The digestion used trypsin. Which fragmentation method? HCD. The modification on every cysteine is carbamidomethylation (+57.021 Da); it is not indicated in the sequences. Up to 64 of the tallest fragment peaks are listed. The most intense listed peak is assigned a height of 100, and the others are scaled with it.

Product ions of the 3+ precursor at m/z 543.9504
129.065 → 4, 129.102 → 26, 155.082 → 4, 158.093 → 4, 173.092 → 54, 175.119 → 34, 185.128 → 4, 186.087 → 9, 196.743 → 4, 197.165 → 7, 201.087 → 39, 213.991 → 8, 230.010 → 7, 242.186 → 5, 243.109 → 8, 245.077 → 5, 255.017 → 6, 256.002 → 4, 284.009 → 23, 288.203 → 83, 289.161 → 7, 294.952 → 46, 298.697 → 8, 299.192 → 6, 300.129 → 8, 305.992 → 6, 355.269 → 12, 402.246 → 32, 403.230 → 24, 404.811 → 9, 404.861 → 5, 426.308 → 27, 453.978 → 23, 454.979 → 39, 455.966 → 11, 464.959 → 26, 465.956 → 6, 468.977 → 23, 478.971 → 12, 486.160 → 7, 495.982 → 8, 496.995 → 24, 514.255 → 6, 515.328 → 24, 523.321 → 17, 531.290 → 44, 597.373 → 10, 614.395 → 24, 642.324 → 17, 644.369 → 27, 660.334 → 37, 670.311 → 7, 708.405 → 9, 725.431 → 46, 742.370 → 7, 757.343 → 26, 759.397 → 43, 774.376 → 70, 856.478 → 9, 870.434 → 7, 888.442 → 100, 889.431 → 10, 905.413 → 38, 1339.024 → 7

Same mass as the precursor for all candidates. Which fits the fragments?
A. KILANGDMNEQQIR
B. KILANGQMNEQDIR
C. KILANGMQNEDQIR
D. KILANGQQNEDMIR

B
Count of matched b and y ions: 7 for A, 14 for B, 11 for C and 9 for D.

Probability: 0.99
Fragment assignments:
- 175.119: y1
- 288.203: y2
- 403.230: y3
- 531.290: y4
- 660.334: y5
- 774.376: y6
- 905.413: y7
- 242.186: b2
- 355.269: b3
- 426.308: b4
- 597.373: b6
- 299.192: b6 2+
- 725.431: b7
- 856.478: b8
- 158.093: y1-NH3
- 642.324: y5-H2O
- 757.343: y6-NH3
- 742.370: y13-H2O 2+
- 523.321: b5-NH3
- 708.405: b7-NH3
- 185.128: int(LA)
- 186.087: int(AN)
- 243.109: int(ANG)
- 300.129: int(NGQ)